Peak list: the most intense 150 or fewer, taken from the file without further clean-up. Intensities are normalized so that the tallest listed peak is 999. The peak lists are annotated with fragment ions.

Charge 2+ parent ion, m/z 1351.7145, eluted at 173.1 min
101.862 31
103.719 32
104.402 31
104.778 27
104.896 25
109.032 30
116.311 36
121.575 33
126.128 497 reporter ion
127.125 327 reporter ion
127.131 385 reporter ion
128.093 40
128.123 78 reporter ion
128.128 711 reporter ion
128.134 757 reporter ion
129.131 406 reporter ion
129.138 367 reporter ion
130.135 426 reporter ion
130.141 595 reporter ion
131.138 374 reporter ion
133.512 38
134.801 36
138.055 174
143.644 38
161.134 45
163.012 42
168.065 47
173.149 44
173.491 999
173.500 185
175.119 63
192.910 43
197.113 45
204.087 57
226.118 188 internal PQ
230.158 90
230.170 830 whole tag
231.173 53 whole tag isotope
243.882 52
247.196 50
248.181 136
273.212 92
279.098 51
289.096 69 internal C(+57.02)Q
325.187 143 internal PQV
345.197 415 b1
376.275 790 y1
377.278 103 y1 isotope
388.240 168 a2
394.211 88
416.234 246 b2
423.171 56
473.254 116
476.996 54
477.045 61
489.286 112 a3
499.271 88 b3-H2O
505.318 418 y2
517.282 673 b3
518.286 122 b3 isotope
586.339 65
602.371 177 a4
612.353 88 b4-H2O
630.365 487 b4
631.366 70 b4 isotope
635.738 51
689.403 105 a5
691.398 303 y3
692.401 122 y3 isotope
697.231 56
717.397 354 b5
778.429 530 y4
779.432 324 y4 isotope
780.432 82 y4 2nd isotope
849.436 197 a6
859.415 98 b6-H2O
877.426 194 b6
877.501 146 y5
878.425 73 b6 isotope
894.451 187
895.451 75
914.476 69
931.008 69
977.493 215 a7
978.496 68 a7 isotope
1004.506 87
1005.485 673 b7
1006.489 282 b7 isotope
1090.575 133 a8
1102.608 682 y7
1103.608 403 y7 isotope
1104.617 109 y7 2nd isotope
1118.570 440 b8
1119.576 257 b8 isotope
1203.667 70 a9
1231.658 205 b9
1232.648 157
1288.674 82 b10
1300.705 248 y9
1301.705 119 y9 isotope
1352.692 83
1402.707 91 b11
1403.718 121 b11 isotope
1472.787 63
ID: (+229.16)-DATLSC(+57.02)QIIGNPTPQVSWEK(+229.16)
Confidence in the match: 99%
Modifications: a TMT 6/10/11-plex tag on the N-terminus, carbamidomethylation on C6 and a TMT 6/10/11-plex tag on K20
Chemical formula: C113[13C]8H194N28[15N]2O37S
Mass error: -0.2 ppm
Observed mass: 2701.414 Da
Order not fixed by the main ion series: P12-T13, P14-Q15

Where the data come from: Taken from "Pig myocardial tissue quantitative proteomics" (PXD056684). Derived from Sus scrofa domesticus. Experimental condition: strain: Large White; material: myocardial tissue. Digestion of the proteins employed trypsin. Measured on Orbitrap Fusion (HCD).